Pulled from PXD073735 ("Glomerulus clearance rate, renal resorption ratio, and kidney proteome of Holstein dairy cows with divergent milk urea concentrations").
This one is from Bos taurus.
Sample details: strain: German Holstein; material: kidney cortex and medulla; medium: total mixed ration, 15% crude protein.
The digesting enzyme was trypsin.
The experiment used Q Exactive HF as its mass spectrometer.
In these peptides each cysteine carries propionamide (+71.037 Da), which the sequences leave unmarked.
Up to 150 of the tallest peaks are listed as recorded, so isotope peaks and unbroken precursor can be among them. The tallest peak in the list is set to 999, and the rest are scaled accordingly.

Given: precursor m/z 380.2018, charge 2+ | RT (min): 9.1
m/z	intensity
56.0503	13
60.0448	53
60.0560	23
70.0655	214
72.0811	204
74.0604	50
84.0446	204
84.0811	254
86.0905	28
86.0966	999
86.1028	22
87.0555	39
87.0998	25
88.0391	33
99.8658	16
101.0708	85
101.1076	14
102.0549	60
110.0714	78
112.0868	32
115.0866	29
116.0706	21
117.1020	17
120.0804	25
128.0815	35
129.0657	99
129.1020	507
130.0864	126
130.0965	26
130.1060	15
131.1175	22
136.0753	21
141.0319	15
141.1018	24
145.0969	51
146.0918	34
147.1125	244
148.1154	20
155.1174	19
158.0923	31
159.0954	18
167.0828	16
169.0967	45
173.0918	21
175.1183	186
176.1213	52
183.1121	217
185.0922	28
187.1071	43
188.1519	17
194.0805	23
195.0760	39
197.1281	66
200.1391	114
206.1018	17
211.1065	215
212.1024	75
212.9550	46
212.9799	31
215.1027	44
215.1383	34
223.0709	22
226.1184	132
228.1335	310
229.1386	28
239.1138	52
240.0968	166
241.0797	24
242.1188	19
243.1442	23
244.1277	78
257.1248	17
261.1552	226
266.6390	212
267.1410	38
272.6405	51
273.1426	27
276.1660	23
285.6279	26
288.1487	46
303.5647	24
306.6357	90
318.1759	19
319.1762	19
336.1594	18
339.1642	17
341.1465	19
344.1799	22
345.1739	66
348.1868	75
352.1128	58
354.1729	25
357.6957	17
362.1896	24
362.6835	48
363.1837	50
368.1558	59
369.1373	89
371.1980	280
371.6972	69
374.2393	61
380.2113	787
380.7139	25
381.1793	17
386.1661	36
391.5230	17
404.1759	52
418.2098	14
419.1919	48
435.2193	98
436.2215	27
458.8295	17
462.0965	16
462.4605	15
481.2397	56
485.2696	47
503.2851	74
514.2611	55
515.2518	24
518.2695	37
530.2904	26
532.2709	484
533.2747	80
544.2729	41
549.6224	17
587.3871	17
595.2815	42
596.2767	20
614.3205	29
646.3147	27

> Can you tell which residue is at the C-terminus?
K, lysine.

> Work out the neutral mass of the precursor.
Evaluating 2 × (m/z − 1.00728) gives 758.389 Da.

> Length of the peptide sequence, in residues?
The peptide is 7 residues long.

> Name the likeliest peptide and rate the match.
LNPSSNK (high, 99%)

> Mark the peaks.
imm. S at 60.0448, imm. P at 70.0655, imm. K-17 at 84.0811, imm. L/I at 86.0966, imm. N at 87.0555, imm. L/I isotope at 87.0998, imm. K at 101.1076, y1-18 at 129.1020, y1-17 at 130.0864, y1-18 isotope at 130.1060, y1 at 147.1125, y1 isotope at 148.1154, PS-18 internal at 167.0828, PS internal at 185.0922, a2 at 200.1391, b2-17 at 211.1065, NP internal at 212.1024, b2 at 228.1335, b2 isotope at 229.1386, y2-18 at 243.1442, y2-17 at 244.1277, y2 at 261.1552, y5^2 at 266.6390, y5^2 isotope at 267.1410, y3 at 348.1868, p-18^2 at 371.1980, p-18^2 isotope at 371.6972, NPSS internal at 386.1661, y4 at 435.2193, y4 isotope at 436.2215, b5-18 at 481.2397, y5-18 at 514.2611, y5 at 532.2709, y5 isotope at 533.2747, b6-18 at 595.2815, y6 at 646.3147

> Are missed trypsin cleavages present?
No missed sites.

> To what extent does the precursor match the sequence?
The calculated m/z comes out at 380.2034, for an error of -4.2 ppm.

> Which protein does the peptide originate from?
Tight junction protein 2 (TJP2, A0A3Q1NJS7), residues 812 to 818.

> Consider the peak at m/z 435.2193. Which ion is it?
m/z 435.2193 corresponds to y4, i.e. the last 4 residues (SSNK), charge 1+.